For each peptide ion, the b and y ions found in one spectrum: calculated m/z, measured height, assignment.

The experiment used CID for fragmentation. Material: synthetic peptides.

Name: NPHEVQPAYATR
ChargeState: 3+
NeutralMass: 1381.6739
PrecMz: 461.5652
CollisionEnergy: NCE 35
174.106 ... 1 = y3²⁺
175.085 ... 9 = b3²⁺
175.119 ... 9 = y1
212.103 ... 3 = b2
239.606 ... 1 = b4²⁺
255.637 ... 6 = y4²⁺
276.167 ... 5 = y2
289.140 ... 4 = b5²⁺
291.156 ... 1 = y5²⁺
339.682 ... 100 = y6²⁺
347.204 ... 20 = y3
349.162 ... 2 = b3
353.169 ... 84 = b6²⁺
401.696 ... 20 = b7²⁺
403.711 ... 7 = y7²⁺
437.214 ... 75 = b8²⁺
453.246 ... 11 = y8²⁺
478.204 ... 2 = b4
510.267 ... 77 = y4
517.767 ... 1 = y9²⁺
518.746 ... 33 = b9²⁺
554.265 ... 5 = b10²⁺
577.273 ... 29 = b5
581.304 ... 7 = y5
586.296 ... 12 = y10²⁺
604.788 ... 2 = b11²⁺
634.823 ... 3 = y11²⁺
678.357 ... 81 = y6
705.331 ... 42 = b6
806.416 ... 1 = y7
873.421 ... 3 = b8
905.484 ... 1 = y8
1036.485 ... 1 = b9
1107.522 ... 1 = b10

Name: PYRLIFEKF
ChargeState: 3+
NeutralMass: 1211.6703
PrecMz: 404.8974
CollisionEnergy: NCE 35
166.086 ... 26 = y1
209.116 ... 1 = b3²⁺
212.116 ... 1 = y3²⁺
261.123 ... 2 = b2
265.658 ... 5 = b4²⁺
285.650 ... 7 = y4²⁺
294.181 ... 8 = y2
322.200 ... 28 = b5²⁺
342.192 ... 2 = y5²⁺
395.734 ... 13 = b6²⁺
417.224 ... 3 = b3
423.224 ... 7 = y3
460.255 ... 11 = b7²⁺
476.784 ... 19 = y7²⁺
524.303 ... 37 = b8²⁺
530.309 ... 9 = b4
558.316 ... 100 = y8²⁺
570.292 ... 29 = y4
643.393 ... 15 = b5
683.376 ... 2 = y5
790.461 ... 6 = b6
796.460 ... 1 = y6
919.504 ... 16 = b7
952.561 ... 1 = y7

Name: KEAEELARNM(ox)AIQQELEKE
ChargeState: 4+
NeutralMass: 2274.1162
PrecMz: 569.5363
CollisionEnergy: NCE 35
165.095 ... 1 = b3²⁺
203.103 ... 1 = y3²⁺
258.145 ... 6 = b2
259.645 ... 1 = y4²⁺
276.155 ... 12 = y2
294.137 ... 1 = b5²⁺
309.835 ... 1 = b8³⁺
324.166 ... 1 = y5²⁺
329.182 ... 1 = b3
347.849 ... 1 = b9³⁺
386.198 ... 4 = b7²⁺
388.195 ... 7 = y6²⁺
396.861 ... 15 = b10³⁺
405.198 ... 11 = y3
420.540 ... 11 = b11³⁺
452.225 ... 16 = y7²⁺
458.225 ... 58 = b4
458.234 ... 58 = b12³⁺
464.248 ... 7 = b8²⁺
508.767 ... 5 = y8²⁺
518.282 ... 28 = y4
521.270 ... 9 = b9²⁺
543.607 ... 25 = b14³⁺
544.285 ... 13 = y9²⁺
586.621 ... 43 = b15³⁺
587.267 ... 22 = b5
594.788 ... 15 = b10²⁺
606.640 ... 2 = y15³⁺
617.803 ... 3 = y10²⁺
624.316 ... 20 = b16³⁺
630.306 ... 100 = b11²⁺
647.325 ... 18 = y5
667.330 ... 43 = b17³⁺
673.333 ... 6 = y17³⁺
674.824 ... 4 = y11²⁺
686.848 ... 83 = b12²⁺
700.351 ... 2 = b6
710.028 ... 77 = b18³⁺
716.348 ... 14 = y18³⁺
750.877 ... 34 = b13²⁺
752.875 ... 4 = y12²⁺
771.388 ... 10 = b7
775.383 ... 29 = y6
788.393 ... 4 = y13²⁺
814.907 ... 12 = b14²⁺
879.428 ... 15 = b15²⁺
903.442 ... 23 = y7
909.457 ... 1 = y15²⁺
927.489 ... 2 = b8
935.970 ... 4 = b16²⁺
1000.491 ... 36 = b17²⁺
1009.497 ... 3 = y17²⁺
1016.526 ... 1 = y8
1041.532 ... 1 = b9
1064.539 ... 1 = b18²⁺
1087.563 ... 1 = y9
1188.568 ... 1 = b10
1234.598 ... 1 = y10
1259.605 ... 1 = b11
1348.641 ... 1 = y11

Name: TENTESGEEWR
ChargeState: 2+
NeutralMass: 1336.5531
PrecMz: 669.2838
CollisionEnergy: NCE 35
231.098 ... 16 = b2
338.656 ... 1 = y5²⁺
345.140 ... 7 = b3
361.198 ... 25 = y2
382.172 ... 1 = y6²⁺
446.188 ... 8 = b4
490.241 ... 18 = y3
554.239 ... 15 = y9²⁺
575.231 ... 23 = b5
618.760 ... 1 = y10²⁺
619.283 ... 11 = y4
662.263 ... 3 = b6
676.305 ... 20 = y5
719.284 ... 1 = b7
763.337 ... 100 = y6
848.327 ... 5 = b8
892.380 ... 33 = y7
977.369 ... 8 = b9
993.427 ... 26 = y8
1107.470 ... 56 = y9
1163.449 ... 5 = b10
1236.513 ... 1 = y10

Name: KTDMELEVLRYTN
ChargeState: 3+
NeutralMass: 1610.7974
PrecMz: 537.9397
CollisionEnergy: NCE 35
173.092 ... 1 = b3²⁺
230.150 ... 1 = b2
234.108 ... 3 = y2
277.140 ... 1 = y4²⁺
303.134 ... 1 = b5²⁺
333.682 ... 6 = y5²⁺
345.177 ... 1 = b3
359.676 ... 2 = b6²⁺
383.216 ... 17 = y6²⁺
397.172 ... 8 = y3
424.197 ... 9 = b7²⁺
447.738 ... 4 = y7²⁺
473.731 ... 16 = b8²⁺
476.217 ... 2 = b4
530.273 ... 6 = b9²⁺
553.273 ... 21 = y4
568.801 ... 1 = y9²⁺
605.260 ... 6 = b5
608.324 ... 18 = b10²⁺
634.321 ... 1 = y10²⁺
666.357 ... 23 = y5
689.855 ... 13 = b11²⁺
718.344 ... 7 = b6
740.379 ... 100 = b12²⁺
742.359 ... 2 = y12²⁺
765.425 ... 10 = y6
847.387 ... 19 = b7
894.468 ... 1 = y7
946.455 ... 9 = b8
1007.552 ... 1 = y8
1059.539 ... 1 = b9

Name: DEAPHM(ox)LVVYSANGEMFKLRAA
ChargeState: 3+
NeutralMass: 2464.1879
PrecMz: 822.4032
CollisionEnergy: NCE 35
245.077 ... 5 = b2
316.114 ... 12 = b3
317.193 ... 14 = y3
349.134 ... 2 = b6²⁺
353.224 ... 5 = y6²⁺
413.167 ... 7 = b4
418.744 ... 8 = y7²⁺
430.277 ... 26 = y4
455.210 ... 3 = b8²⁺
483.265 ... 6 = y8²⁺
504.745 ... 3 = b9²⁺
511.776 ... 5 = y9²⁺
550.226 ... 6 = b5
558.372 ... 11 = y5
586.276 ... 10 = b10²⁺
604.316 ... 10 = y11²⁺
629.792 ... 10 = b11²⁺
647.832 ... 14 = y12²⁺
665.311 ... 9 = b12²⁺
697.261 ... 14 = b6
705.441 ... 28 = y6
722.332 ... 14 = b13²⁺
729.364 ... 28 = y13²⁺
750.843 ... 23 = b14²⁺
778.898 ... 100 = y14²⁺
810.345 ... 57 = b7
815.364 ... 5 = b15²⁺
828.432 ... 9 = y15²⁺
836.481 ... 17 = y7
880.885 ... 5 = b16²⁺
884.974 ... 13 = y16²⁺
909.413 ... 14 = b8
954.419 ... 9 = b17²⁺
958.492 ... 51 = y17²⁺
965.524 ... 11 = y8
1008.482 ... 15 = b9
1018.466 ... 14 = b18²⁺
1022.545 ... 17 = y9
1027.021 ... 26 = y18²⁺
1075.008 ... 35 = b19²⁺
1075.548 ... 83 = y19²⁺
1136.588 ... 16 = y10
1171.545 ... 7 = b10
1175.588 ... 3 = y21²⁺
1188.577 ... 7 = b21²⁺
1207.625 ... 6 = y11
1258.577 ... 3 = b11
1294.657 ... 4 = y12
1329.614 ... 3 = b12
1443.657 ... 1 = b13
1457.721 ... 4 = y13
1500.679 ... 1 = b14
1556.789 ... 1 = y14
1629.721 ... 1 = b15
1655.857 ... 1 = y15
1760.762 ... 1 = b16
1768.941 ... 1 = y16
1907.830 ... 1 = b17
1915.977 ... 1 = y17

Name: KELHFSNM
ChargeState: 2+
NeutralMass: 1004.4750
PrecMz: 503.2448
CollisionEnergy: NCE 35
150.058 ... 40 = y1
258.145 ... 4 = b2
264.101 ... 60 = y2
318.134 ... 2 = y5²⁺
328.182 ... 11 = b5²⁺
351.133 ... 7 = y3
371.229 ... 10 = b3
371.698 ... 10 = b6²⁺
428.719 ... 99 = b7²⁺
439.197 ... 49 = y7²⁺
498.202 ... 4 = y4
508.288 ... 8 = b4
635.261 ... 17 = y5
655.356 ... 32 = b5
742.388 ... 95 = b6
748.345 ... 5 = y6
856.431 ... 100 = b7
877.387 ... 16 = y7

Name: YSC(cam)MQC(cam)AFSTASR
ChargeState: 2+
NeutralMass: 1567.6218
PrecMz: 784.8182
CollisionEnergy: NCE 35
251.103 ... 1 = b2
262.151 ... 9 = y2
333.188 ... 15 = y3
370.190 ... 2 = y7²⁺
411.133 ... 18 = b3
434.236 ... 23 = y4
450.206 ... 1 = y8²⁺
514.235 ... 5 = y9²⁺
521.268 ... 100 = y5
542.174 ... 10 = b4
659.771 ... 92 = y11²⁺
668.336 ... 61 = y6
670.232 ... 26 = b5
703.286 ... 15 = y12²⁺
739.373 ... 48 = y7
830.263 ... 11 = b6
899.404 ... 89 = y8
901.300 ... 31 = b7
1027.463 ... 59 = y9
1048.369 ... 38 = b8
1135.401 ... 9 = b9
1158.503 ... 33 = y10
1236.448 ... 7 = b10
1307.485 ... 6 = b11
1318.534 ... 5 = y11
1394.517 ... 3 = b12
1405.566 ... 1 = y12

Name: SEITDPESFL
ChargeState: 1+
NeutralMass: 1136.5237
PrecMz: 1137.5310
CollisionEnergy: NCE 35
330.166 ... 1 = b3
366.202 ... 1 = y3
431.214 ... 1 = b4
495.245 ... 1 = y4
546.241 ... 5 = b5
592.298 ... 52 = y5
643.293 ... 3 = b6
707.325 ... 8 = y6
772.336 ... 12 = b7
808.372 ... 8 = y7
859.368 ... 23 = b8
921.456 ... 7 = y8
1006.436 ... 100 = b9
1050.499 ... 1 = y9

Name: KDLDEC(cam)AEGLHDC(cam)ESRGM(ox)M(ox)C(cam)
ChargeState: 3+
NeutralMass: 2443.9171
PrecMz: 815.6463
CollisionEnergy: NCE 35
244.129 ... 2 = b2
301.145 ... 1 = b5²⁺
326.084 ... 5 = y2
357.213 ... 5 = b3
381.160 ... 1 = b6²⁺
387.141 ... 1 = y6²⁺
451.662 ... 1 = y7²⁺
472.240 ... 16 = b4
473.119 ... 3 = y3
481.200 ... 1 = b8²⁺
530.141 ... 3 = y4
566.253 ... 1 = b10²⁺
589.191 ... 2 = y9²⁺
601.283 ... 4 = b5
634.782 ... 10 = b11²⁺
657.720 ... 27 = y10²⁺
686.242 ... 15 = y5
692.296 ... 25 = b12²⁺
714.262 ... 5 = y11²⁺
742.773 ... 30 = y12²⁺
761.313 ... 12 = b6
772.311 ... 11 = b13²⁺
773.274 ... 100 = y6
807.294 ... 3 = y13²⁺
832.351 ... 3 = b7
836.833 ... 13 = b14²⁺
842.813 ... 5 = y14²⁺
880.349 ... 3 = b15²⁺
902.316 ... 5 = y7
922.828 ... 23 = y15²⁺
958.399 ... 14 = b16²⁺
961.393 ... 19 = b8
986.910 ... 3 = b17²⁺
987.349 ... 36 = y16²⁺
1018.415 ... 7 = b9
1044.863 ... 25 = y17²⁺
1060.427 ... 18 = b18²⁺
1062.347 ... 17 = y8
1101.405 ... 35 = y18²⁺
1131.499 ... 28 = b10
1133.945 ... 10 = b19²⁺
1158.918 ... 74 = y19²⁺
1177.374 ... 22 = y9
1268.558 ... 2 = b11
1314.433 ... 6 = y10
1383.584 ... 1 = b12
1427.517 ... 1 = y11
1484.539 ... 3 = y12
1613.581 ... 1 = y13
1672.658 ... 1 = b14
1684.618 ... 1 = y14
1844.649 ... 1 = y15
1973.691 ... 1 = y16

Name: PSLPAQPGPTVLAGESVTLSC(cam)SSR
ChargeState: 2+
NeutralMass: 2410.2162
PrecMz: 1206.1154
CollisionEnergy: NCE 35
395.229 ... 1 = b4
466.266 ... 3 = b5
509.214 ... 1 = y4
594.325 ... 11 = b6
596.246 ... 9 = y5
627.293 ... 3 = y12²⁺
691.377 ... 4 = b7
709.330 ... 7 = y6
733.369 ... 3 = y14²⁺
748.399 ... 5 = b8
783.893 ... 1 = y15²⁺
810.377 ... 12 = y7
832.420 ... 8 = y16²⁺
860.930 ... 1 = y17²⁺
909.446 ... 20 = y8
909.457 ... 20 = y18²⁺
946.499 ... 3 = b10
973.486 ... 7 = y19²⁺
996.478 ... 16 = y9
1009.005 ... 1 = y20²⁺
1045.568 ... 5 = b11
1057.531 ... 63 = y21²⁺
1114.073 ... 29 = y22²⁺
1125.521 ... 4 = y10
1158.652 ... 7 = b12
1182.542 ... 25 = y11
1229.689 ... 2 = b13
1253.579 ... 15 = y12
1366.663 ... 19 = y13
1415.753 ... 8 = b15
1465.732 ... 4 = y14
1502.785 ... 1 = b16
1566.779 ... 1 = y15
1601.853 ... 6 = b17
1663.832 ... 13 = y16
1702.901 ... 2 = b18
1720.853 ... 8 = y17
1815.985 ... 2 = b19
1817.906 ... 100 = y18
1945.965 ... 5 = y19